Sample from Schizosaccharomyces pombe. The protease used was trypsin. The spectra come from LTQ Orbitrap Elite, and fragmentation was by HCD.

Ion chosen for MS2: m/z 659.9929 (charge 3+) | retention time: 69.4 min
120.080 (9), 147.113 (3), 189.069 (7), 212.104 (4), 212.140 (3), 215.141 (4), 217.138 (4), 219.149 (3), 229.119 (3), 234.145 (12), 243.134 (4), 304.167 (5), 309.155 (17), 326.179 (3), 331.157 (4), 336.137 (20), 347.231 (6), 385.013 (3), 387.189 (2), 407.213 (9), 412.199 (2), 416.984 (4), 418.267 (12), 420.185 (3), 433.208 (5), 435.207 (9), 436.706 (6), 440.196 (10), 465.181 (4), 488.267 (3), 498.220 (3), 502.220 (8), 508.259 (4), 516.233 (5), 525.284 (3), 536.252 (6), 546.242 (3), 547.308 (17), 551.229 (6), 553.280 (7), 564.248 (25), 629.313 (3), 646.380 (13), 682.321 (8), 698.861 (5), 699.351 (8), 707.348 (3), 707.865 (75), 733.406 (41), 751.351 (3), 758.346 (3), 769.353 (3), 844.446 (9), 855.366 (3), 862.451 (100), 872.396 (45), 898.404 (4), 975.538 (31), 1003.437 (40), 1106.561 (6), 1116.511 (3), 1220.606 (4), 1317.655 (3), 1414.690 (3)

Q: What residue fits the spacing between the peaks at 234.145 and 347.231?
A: With a residue mass of 113.084, leucine or isoleucine (L/I) matches the gap of 113.086.

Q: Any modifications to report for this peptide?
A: No, none.

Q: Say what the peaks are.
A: {"120.080": "imm F", "147.113": "y1", "189.069": "b2", "212.104": "PN internal", "215.141": "IE-CO internal", "229.119": "VE internal", "234.145": "y2", "243.134": "IE internal", "304.167": "GFV internal", "309.155": "PPN internal", "336.137": "b3", "347.231": "y3", "387.189": "SVEA internal", "407.213": "a4", "418.267": "y4", "433.208": "GFVE internal", "435.207": "b4", "440.196": "PPNM internal", "488.267": "y9^2", "536.252": "a5", "546.242": "b5-H2O", "547.308": "y5", "553.280": "PPNMI internal", "564.248": "b5", "646.380": "y6", "682.321": "PPNMIE internal", "698.861": "y13-H2O^2", "699.351": "y13-NH3^2", "707.865": "y13^2", "733.406": "y7", "758.346": "b7", "844.446": "y8-H2O", "855.366": "b8-NH3", "862.451": "y8", "872.396": "b8", "975.538": "y9", "1003.437": "b9", "1106.561": "y10", "1116.511": "b10", "1220.606": "y11", "1317.655": "y12"}

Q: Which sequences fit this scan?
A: MGFVEPPNMIESVEALSK (prob. 0.99)

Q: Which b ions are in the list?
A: b2, b3, b4, b5, b7, b8, b9 and b10.

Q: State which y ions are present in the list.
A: y1, y2, y3, y4, y5, y6, y7, y8, y9, y10, y11, y12 and y13.